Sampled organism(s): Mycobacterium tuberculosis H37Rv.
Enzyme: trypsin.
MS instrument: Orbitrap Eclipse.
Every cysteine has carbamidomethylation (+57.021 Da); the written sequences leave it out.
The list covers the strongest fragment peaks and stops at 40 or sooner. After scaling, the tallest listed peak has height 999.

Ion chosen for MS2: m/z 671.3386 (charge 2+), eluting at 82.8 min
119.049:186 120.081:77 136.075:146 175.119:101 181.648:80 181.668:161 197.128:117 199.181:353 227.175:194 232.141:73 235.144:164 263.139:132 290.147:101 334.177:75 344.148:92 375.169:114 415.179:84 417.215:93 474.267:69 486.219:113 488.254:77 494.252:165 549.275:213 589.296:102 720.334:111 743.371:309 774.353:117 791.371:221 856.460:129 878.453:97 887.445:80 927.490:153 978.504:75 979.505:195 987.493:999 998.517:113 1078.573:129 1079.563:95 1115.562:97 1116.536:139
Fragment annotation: y1 +R (175.119), y2 +D (290.147), y7 (743.371), y8 +I (856.460), y9 +A (927.490), y10 +A (998.517), b3 +DDI (344.148), b4 +A (415.179), b5 +A (486.219)
Hits:
1. DDIAAIAGPLDDR	near certain, 99%
Modifications: none
Mass error: +4.1 ppm
Explained intensity: 19%
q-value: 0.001
Protein's organism: Mycobacterium tuberculosis
Neutral mass: 1340.663 Da
Residues the ladder does not order: D1-I3, A7-D11